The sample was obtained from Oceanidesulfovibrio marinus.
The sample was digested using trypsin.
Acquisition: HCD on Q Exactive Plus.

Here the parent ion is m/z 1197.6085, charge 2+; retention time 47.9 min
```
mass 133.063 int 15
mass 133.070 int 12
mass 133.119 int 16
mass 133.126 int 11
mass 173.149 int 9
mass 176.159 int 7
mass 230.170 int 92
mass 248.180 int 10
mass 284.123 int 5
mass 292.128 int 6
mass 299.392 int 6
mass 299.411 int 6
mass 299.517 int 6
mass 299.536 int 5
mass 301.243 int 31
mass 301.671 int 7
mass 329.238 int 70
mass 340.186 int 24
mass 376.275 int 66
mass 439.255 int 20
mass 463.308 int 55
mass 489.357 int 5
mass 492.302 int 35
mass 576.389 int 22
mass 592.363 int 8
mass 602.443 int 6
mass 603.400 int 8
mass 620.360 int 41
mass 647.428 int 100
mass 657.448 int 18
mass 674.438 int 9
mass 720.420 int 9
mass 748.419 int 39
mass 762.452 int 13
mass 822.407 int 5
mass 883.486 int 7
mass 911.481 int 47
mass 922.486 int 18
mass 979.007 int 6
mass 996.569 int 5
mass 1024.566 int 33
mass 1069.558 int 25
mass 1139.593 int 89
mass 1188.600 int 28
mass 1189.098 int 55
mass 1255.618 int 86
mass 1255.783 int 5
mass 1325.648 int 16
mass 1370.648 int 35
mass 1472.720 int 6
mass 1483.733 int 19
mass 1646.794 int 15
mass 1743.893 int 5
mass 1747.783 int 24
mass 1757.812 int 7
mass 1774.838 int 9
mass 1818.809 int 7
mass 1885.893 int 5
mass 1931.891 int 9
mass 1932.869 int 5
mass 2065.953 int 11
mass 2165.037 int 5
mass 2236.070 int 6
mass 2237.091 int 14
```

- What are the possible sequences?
  (+229.16)-VYQQYIDGEFC(+57.02)DALSK(+229.16)
Estimated confidence: very high

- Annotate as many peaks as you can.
  - y_4, 647.428
- whole tag, 230.170
- b_7, 1139.593
- y_9, 1255.618
- b_1, 329.238
- y_1, 376.275
- y_2, 463.308
- precursor-NH3++, 1189.098
- b_5, 911.481
- b_3, 620.360
- b_4, 748.419
- b_2, 492.302
- y_10, 1370.648
- b_6, 1024.566
- a_1, 301.243
- precursor-H2O++, 1188.600
- y_7, 1069.558
- b_12, 1747.783
- y_3, 576.389
- y_11, 1483.733
- y_6, 922.486
- b_9, 1325.648
- y_12, 1646.794
- y_5, 762.452
- y_13, 1774.838
- b_14, 1931.891
- a_4, 720.420
- a_3, 592.363
- b_13, 1818.809
- a_5, 883.486
- y_13-NH3, 1757.812
- b_10, 1472.720
- int YQ, 292.128
- a_6, 996.569
- y_14-NH3, 1885.893

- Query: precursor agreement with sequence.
  Error +1.9 ppm vs. calculated m/z 1197.6062.

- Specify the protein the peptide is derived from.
  Aldehyde dehydrogenase (aldA, A0ABX6NFV9), residues 3 to 18; it is shared, with other genes numbering 1.

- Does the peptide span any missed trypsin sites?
  Count: 0.